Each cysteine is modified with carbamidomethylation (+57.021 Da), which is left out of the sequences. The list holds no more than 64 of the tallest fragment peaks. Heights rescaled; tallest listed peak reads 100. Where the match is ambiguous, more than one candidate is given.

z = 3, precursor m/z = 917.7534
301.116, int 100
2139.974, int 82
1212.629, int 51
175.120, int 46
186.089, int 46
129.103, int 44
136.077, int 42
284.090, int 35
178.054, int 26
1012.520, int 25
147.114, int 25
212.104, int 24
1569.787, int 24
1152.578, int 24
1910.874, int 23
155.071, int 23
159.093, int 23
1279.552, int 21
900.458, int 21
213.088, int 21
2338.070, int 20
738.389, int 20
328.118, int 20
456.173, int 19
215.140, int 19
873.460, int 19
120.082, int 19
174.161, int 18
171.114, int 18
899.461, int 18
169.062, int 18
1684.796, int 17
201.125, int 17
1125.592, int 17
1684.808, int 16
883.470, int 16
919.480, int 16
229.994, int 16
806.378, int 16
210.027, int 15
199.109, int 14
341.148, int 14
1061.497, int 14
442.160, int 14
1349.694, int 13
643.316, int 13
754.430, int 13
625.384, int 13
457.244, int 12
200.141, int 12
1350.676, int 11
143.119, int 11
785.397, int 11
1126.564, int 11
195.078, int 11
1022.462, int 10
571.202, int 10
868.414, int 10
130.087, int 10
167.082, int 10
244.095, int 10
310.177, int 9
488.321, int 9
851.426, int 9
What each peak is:
136.08	imm Y
169.06	b2-17
171.11	int PT-28
175.12	y1
186.09	b2
199.11	int PT
201.13	int SL
213.09	int PD
244.10	int QD
284.09	b3-17
301.12	b3
341.15	int PDQ
456.17	int PDQD
488.32	y4
571.20	int PDQDN(deam)
625.38	y5
754.43	y6
785.40	y13(2+)
806.38	b8-18
883.47	y7
1012.52	y8
1061.50	y18-18(2+)
1125.59	y9
1212.63	y10
1349.69	y11
1569.79	y13
1684.80	y14
1910.87	y16-17
2139.97	y18
2338.07	y20
Possible identities:
1. GQDLPTPDQDN(deam)GYHSLEEEHSLLR	0.98
Chemical formula: C116H175N33O45 | Theoretical neutral mass: 2750.2420 Da | Precursor mass error: -1.3 ppm | Bonds covered: 15 of 23 | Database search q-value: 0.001 | Observed mass: 2750.238 Da | Order taken from the database: G1-Q2, P5-T6, P7-D10, G12-Y13, S21-L23

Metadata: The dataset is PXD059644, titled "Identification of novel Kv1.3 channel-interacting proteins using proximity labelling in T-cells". Source organism: Homo sapiens. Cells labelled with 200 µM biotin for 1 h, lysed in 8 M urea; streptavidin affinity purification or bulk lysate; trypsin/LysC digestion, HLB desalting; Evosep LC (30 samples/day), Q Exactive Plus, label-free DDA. Experimental condition: strain: Jurkat clone E6-1; material: cells; medium: RPMI-1640 with 10% FBS. Digest: trypsin. Where isotope peaks gave a fragment's charge, it was converted to its singly charged m/z.